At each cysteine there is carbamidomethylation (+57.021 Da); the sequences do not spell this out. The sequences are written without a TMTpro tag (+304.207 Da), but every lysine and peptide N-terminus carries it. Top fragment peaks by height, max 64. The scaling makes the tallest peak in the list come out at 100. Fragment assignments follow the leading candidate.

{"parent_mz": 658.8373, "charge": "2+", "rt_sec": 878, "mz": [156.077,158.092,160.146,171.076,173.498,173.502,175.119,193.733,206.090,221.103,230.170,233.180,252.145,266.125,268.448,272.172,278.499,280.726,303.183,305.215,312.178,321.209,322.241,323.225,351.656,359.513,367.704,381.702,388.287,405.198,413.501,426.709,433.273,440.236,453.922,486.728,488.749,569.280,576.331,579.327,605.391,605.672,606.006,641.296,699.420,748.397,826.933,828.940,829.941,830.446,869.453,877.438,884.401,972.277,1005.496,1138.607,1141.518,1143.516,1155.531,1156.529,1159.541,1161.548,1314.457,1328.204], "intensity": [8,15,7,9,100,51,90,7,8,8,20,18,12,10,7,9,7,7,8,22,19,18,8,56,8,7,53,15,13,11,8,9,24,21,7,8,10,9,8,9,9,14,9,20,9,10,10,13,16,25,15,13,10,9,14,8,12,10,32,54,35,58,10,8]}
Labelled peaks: y1 = 175.119 | b1 = 433.273 | intact tag = 305.215 | y3 = 440.236 | y2 = 312.178 | y1-NH3 = 158.092 | b5 = 1005.496 | b4 = 877.438 | b3 = 748.397 | y6 = 884.401 | y4 = 569.280
Match: QWEEQHR, highly likely, 95%
Theoretical neutral mass: 1315.6594 Da; Precursor mass error: +0.5 ppm; Explained intensity: 21%; Bond coverage: 5 of 6; Source protein: RBR-type E3 ubiquitin transferase (Rnf31, E9PU29); Species: Rattus norvegicus; Observed mass: 1315.660 Da; Residues the ladder does not order: W2-E3

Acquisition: organism=Rattus norvegicus. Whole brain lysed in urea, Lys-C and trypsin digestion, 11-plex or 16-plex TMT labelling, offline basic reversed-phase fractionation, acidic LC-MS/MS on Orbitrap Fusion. The sample: material: whole brain. Proteins were subjected to digestion with trypsin. How were the spectra acquired? On Orbitrap Fusion, using HCD.